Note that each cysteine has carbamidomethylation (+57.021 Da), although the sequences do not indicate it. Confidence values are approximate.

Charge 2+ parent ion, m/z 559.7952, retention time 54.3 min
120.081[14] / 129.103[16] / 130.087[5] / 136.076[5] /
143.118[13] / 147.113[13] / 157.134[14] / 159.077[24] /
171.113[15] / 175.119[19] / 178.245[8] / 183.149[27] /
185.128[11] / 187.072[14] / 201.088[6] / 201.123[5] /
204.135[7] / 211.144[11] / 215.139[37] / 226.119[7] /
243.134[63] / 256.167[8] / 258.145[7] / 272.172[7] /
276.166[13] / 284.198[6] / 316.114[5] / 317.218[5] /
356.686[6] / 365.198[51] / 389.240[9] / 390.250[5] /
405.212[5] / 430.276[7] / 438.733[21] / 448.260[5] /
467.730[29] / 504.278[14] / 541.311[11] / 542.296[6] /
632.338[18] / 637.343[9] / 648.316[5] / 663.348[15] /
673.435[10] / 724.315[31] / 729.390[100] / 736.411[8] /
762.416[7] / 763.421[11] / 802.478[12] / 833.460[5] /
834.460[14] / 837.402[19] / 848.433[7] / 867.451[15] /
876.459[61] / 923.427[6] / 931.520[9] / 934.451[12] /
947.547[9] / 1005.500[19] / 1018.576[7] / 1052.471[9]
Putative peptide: IEFPQVETR
Confidence: 0.99
Mods: none; Molecular formula: C50H79N13O16; Calculated monoisotopic mass: 1117.5768 Da; Precursor error: -0.8 ppm; Matched intensity: 46%; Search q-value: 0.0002; Observed mass: 1117.576 Da; Residues the ladder does not order: none
Fragment annotation: 120.08 F immonium, 175.12 y1, 215.14 a2, 226.12 internal PQ, 243.13 b2, 276.17 y2, 356.69 y6-17^2, 365.20 y6^2, 405.21 y3, 438.73 y7^2, 504.28 y4, 632.34 y5, 729.39 y6, 876.46 y7, 1005.50 y8

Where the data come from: The origin of the sample is Moorella thermoacetica ATCC 39073. Sample details: strain: ATCC 39073. Proteolysis was carried out with trypsin. Instrument: Orbitrap Fusion Lumos (fragmentation by HCD).